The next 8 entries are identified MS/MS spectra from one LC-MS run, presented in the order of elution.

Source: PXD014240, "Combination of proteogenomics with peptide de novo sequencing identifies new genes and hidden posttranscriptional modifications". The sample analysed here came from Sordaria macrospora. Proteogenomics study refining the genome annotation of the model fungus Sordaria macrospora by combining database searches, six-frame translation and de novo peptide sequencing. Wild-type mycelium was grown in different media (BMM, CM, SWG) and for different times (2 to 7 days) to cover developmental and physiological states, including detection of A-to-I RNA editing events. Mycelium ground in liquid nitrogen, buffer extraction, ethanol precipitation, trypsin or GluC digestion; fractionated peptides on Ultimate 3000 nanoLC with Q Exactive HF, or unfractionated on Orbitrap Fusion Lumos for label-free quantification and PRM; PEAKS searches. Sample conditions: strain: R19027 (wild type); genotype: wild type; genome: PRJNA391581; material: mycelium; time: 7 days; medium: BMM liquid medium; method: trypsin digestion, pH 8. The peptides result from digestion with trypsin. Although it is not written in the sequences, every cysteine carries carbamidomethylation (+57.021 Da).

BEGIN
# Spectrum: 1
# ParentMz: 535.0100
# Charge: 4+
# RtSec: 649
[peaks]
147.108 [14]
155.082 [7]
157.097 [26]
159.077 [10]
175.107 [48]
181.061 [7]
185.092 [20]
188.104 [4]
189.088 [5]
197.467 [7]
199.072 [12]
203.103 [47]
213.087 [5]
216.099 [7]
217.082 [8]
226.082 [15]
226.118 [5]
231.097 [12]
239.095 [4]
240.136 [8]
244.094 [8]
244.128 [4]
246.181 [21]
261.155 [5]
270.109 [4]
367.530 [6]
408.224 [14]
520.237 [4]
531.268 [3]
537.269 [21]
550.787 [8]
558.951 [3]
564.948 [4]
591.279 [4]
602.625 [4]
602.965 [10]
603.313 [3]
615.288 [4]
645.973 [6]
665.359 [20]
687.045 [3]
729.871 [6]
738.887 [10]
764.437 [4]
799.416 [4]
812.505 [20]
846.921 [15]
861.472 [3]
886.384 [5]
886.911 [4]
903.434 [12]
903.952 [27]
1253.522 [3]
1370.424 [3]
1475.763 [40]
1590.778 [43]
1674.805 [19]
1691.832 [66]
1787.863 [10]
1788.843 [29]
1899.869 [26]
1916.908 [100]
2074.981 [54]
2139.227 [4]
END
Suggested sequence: TTENTDSARENGPVKEFNK (0.99)
Peak assignments: int GP 155.08 | int SA 159.08 | a2 175.11 | b2-H2O 185.09 | int NT-CO 188.10 | int TD-CO 189.09 | int TD-H2O 199.07 | b2 203.10 | int TE-H2O 213.09 | int NT 216.10 | int TD 217.08 | int EN-H2O 226.08 | int TE 231.10 | int EN 244.09 | y2-NH3 244.13 | y2 261.16 | y3 408.22 | y4-NH3 520.24 | y4 537.27 | y16+++ 602.63 | y5 665.36 | y13-NH3++ 729.87 | y6 764.44 | y7 861.47 | y16++ 903.43 | y13 1475.76 | y14 1590.78 | y15-NH3 1674.81 | y15 1691.83 | y16-H2O 1787.86 | y16-NH3 1788.84 | y17-H2O 1916.91

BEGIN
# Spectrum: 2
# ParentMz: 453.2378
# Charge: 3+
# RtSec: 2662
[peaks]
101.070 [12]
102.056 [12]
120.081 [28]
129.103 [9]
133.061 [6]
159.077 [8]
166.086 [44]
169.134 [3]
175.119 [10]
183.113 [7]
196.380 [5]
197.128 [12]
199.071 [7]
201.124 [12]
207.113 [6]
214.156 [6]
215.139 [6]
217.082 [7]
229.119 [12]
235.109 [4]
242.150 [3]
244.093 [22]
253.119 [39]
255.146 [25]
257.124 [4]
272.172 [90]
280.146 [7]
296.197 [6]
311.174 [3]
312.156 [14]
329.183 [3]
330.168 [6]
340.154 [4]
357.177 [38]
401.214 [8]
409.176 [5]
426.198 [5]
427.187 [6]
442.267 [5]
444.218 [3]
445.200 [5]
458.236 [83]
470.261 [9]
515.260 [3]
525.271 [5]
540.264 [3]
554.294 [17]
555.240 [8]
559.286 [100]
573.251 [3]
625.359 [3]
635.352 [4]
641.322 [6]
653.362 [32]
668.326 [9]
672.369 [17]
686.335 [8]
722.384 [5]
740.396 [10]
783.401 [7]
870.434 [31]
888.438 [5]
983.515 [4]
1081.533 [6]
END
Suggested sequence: LDQISELTGEPR (0.99)
Peak assignments: immonium Q 101.07 | immonium E 102.06 | int TG 159.08 | y1 175.12 | int LT-H2O 197.13 | int SE-H2O 199.07 | a2 201.12 | int QI-CO 214.16 | int LT 215.14 | int SE 217.08 | b2 229.12 | int QI 242.15 | int DQ 244.09 | y2-NH3 255.15 | y2 272.17 | y5++ 280.15 | int ISE-H2O 312.16 | a3 329.18 | int ISE 330.17 | b3-NH3 340.15 | b3 357.18 | y3 401.21 | a4 442.27 | y4 458.24 | b4 470.26 | b5-NH3 540.26 | y5 559.29 | b6-H2O 668.33 | y6 672.37 | b6 686.34 | y7-H2O 783.40 | y8-H2O 870.43 | y8 888.44 | y9-H2O 983.52

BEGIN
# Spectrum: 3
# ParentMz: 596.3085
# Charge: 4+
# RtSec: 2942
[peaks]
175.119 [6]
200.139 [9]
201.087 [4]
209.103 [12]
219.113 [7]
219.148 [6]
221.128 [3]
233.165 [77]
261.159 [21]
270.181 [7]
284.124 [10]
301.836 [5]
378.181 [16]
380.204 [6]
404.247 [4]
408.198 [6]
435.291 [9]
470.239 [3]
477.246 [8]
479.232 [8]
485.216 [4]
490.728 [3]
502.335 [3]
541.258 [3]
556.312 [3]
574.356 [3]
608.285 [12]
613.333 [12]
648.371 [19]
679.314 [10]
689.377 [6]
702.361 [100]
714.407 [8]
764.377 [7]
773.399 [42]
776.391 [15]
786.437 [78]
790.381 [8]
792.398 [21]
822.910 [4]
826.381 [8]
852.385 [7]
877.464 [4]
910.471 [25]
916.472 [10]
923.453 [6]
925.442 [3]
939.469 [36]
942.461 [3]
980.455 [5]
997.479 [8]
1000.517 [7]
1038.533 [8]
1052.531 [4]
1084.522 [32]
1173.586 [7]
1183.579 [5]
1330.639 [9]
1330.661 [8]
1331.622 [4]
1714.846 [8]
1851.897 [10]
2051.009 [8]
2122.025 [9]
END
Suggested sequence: LFAAQHAEAIFVSSHAPQVCAK (0.99)
Peak assignments: y2-H2O 200.14 | int AE 201.09 | int HA 209.10 | int FA 219.11 | a2 233.17 | b2 261.16 | y3 378.18 | int AAQH 408.20 | b9++ 470.24 | y4 477.25 | int PQVC 485.22 | y9-NH3++ 490.73 | y6 702.36 | y7 773.40 | y8 910.47 | b9 939.47 | y9-NH3 980.46 | y9 997.48 | b10 1052.53 | y10 1084.52 | y11 1183.58 | y12 1330.66 | y16 1714.85 | y17 1851.90 | y19 2051.01 | y20 2122.03

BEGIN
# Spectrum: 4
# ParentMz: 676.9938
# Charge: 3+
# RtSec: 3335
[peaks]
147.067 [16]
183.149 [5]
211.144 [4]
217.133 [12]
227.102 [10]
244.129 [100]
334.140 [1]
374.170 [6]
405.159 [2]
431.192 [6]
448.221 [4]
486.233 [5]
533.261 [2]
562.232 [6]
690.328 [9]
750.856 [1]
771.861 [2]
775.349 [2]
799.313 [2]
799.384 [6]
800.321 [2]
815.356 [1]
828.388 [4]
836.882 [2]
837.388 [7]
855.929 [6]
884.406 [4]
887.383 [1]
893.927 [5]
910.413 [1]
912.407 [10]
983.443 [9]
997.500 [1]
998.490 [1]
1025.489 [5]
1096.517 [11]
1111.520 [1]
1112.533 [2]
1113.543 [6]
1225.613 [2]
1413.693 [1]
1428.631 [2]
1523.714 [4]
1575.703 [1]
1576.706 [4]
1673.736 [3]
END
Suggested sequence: LPFCQEHLAKPFEGMPQ (0.90)
Peak assignments: a2 183.15 | b2 211.14 | y2-NH3 227.10 | y2 244.13 | int FEG 334.14 | int PFE 374.17 | int PFC 405.16 | int PFEG 431.19 | int PFEGM 562.23 | b6 775.35 | int PFCQEH 799.31 | b13++ 799.38 | b15-H2O++ 884.41 | b7 912.41 | b8 1025.49 | b9 1096.52

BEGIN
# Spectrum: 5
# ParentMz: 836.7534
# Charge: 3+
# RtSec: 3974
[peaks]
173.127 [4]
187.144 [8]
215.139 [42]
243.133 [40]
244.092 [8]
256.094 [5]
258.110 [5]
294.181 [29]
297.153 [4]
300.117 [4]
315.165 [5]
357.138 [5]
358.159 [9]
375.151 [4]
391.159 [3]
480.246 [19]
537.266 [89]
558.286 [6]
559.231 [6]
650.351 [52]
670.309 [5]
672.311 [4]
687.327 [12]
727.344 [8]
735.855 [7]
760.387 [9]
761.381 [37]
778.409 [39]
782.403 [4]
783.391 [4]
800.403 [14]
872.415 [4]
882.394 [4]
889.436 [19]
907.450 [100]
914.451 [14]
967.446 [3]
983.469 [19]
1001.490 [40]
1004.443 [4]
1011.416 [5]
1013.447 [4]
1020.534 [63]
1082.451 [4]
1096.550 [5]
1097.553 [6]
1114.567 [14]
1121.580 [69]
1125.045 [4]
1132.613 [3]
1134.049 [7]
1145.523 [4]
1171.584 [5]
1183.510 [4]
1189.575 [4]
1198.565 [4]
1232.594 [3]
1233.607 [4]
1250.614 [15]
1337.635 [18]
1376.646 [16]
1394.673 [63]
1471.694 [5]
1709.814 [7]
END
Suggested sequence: IEDNSKINSIGSETLEQIGGEFK (0.99)
Peak assignments: a2 215.14 | b2 243.13 | int GGE 244.09 | int EQ 258.11 | y2 294.18 | int INS-H2O 297.15 | int INS 315.17 | b3 358.16 | int GSET 375.15 | int GGEF 391.16 | y4 480.25 | y5 537.27 | b5 559.23 | y6 650.35 | b6-NH3 670.31 | b6 687.33 | b14-H2O++ 735.86 | y7-H2O 760.39 | y7-NH3 761.38 | y7 778.41 | b7-H2O 782.40 | b7-NH3 783.39 | b7 800.40 | y8-H2O 889.44 | y8 907.45 | b8 914.45 | b9-H2O 983.47 | b9 1001.49 | y9 1020.53 | b10-H2O 1096.55 | b10-NH3 1097.55 | b10 1114.57 | y10 1121.58 | y21-NH3++ 1125.05 | b11 1171.58 | y22-NH3++ 1189.58 | y11-H2O 1232.59 | y11-NH3 1233.61 | y11 1250.61 | y12 1337.64 | y13-H2O 1376.65 | y13 1394.67 | b14-NH3 1471.69

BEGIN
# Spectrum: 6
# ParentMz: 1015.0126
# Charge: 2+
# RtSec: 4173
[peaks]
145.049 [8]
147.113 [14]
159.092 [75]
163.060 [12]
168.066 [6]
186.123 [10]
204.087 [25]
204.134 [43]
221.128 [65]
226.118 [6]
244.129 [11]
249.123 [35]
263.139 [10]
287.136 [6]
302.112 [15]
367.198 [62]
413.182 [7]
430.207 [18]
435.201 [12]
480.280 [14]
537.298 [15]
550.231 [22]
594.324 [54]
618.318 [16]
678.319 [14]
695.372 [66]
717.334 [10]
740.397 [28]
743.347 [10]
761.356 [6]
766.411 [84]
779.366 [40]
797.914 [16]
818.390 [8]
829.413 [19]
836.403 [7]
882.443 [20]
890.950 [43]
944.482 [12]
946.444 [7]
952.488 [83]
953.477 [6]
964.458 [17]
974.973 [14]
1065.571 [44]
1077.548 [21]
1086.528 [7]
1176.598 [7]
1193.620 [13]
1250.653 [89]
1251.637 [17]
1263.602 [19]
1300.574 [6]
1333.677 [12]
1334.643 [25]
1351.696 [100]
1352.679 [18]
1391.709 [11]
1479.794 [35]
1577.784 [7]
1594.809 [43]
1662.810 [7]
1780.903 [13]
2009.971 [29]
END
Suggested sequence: TFWDKTGQLWATGGLYGK (0.99)
Peak assignments: y1 147.11 | immonium W 159.09 | y2-H2O 186.12 | y2 204.13 | a2 221.13 | int DK 244.13 | b2 249.12 | int TGQ 287.14 | int WD 302.11 | y3 367.20 | int WDK 430.21 | b3 435.20 | y4 480.28 | y5 537.30 | b4 550.23 | y6 594.32 | b5 678.32 | y7 695.37 | y14++ 740.40 | b6-H2O 761.36 | y8 766.41 | b6 779.37 | y15++ 797.91 | b7-H2O 818.39 | b7 836.40 | y16-NH3++ 882.44 | y16++ 890.95 | b8-H2O 946.44 | y9 952.49 | b8 964.46 | y10 1065.57 | b9 1077.55 | y11-NH3 1176.60 | y11 1193.62 | y12 1250.65 | b10 1263.60 | y13-H2O 1333.68 | b11 1334.64 | y13 1351.70 | y14 1479.79 | y15-NH3 1577.78 | y15 1594.81 | b15 1662.81 | y16 1780.90

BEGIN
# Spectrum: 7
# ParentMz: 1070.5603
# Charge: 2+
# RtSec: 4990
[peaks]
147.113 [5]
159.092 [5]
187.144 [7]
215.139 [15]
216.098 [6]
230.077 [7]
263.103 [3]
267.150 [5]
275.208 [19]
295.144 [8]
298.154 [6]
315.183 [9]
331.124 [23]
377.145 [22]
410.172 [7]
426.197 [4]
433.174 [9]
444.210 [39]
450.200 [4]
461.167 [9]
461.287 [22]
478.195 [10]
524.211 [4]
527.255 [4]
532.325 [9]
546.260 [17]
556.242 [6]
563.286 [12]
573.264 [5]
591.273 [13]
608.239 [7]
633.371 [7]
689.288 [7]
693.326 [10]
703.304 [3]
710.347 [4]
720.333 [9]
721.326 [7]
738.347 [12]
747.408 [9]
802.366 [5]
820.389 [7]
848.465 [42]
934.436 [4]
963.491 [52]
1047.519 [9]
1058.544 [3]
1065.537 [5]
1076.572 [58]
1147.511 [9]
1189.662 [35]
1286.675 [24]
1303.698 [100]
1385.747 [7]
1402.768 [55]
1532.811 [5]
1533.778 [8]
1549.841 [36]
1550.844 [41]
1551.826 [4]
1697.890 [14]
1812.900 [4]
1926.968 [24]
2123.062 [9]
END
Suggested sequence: LTNDFFVNLLDTNTAWKK (0.99)
Peak assignments: y1 147.11 | immonium W 159.09 | a2 187.14 | b2 215.14 | int TN 216.10 | int ND 230.08 | int DF 263.10 | int FF-CO 267.15 | y2 275.21 | int FF 295.14 | int WK 315.18 | int TND 331.12 | int NDF 377.15 | int DFF 410.17 | b4-H2O 426.20 | b4 444.21 | y3 461.29 | int TNDF 478.20 | int NDFF 524.21 | y4 532.33 | a5 563.29 | b5-H2O 573.26 | b5 591.27 | y5 633.37 | a6 710.35 | b6-H2O 720.33 | b6-NH3 721.33 | b6 738.35 | y6 747.41 | b7-NH3 820.39 | y7 848.47 | b8-NH3 934.44 | y8 963.49 | b9-NH3 1047.52 | y9 1076.57 | y10 1189.66 | y11-NH3 1286.68 | y11 1303.70 | y12-NH3 1385.75 | y12 1402.77 | y13-NH3 1532.81 | y13 1549.84 | y13 13C 1550.84

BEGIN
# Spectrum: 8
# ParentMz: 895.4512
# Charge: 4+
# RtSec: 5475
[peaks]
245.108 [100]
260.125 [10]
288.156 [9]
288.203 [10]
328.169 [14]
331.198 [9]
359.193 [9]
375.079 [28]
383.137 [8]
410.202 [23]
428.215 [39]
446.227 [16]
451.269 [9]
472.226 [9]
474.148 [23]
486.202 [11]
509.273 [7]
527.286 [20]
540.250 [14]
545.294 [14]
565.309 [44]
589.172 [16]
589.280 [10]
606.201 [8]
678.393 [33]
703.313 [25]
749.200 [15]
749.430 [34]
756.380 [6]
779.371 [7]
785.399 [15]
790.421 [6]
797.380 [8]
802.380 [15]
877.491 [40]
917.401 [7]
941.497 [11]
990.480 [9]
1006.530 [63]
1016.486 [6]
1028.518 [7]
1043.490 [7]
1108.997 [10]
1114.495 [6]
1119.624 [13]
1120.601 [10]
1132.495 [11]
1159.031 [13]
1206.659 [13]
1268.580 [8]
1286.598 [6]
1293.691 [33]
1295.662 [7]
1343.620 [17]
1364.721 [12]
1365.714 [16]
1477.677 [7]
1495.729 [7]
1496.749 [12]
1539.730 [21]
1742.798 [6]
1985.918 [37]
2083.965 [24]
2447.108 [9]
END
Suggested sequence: SVTSAVPSLSEGKLESEEGPVMASSLEQAINYLR (0.90)
Peak assignments: int TSA 260.13 | b3 288.16 | y2 288.20 | int PVM 328.17 | int VTSA 359.19 | b5-H2O 428.22 | b5 446.23 | y3 451.27 | b6-H2O 527.29 | b6 545.29 | y4 565.31 | y5 678.39 | y6 749.43 | y7 877.49 | y8 1006.53 | y9 1119.62 | y10 1206.66 | y11 1293.69 | y12 1364.72 | y12 13C 1365.71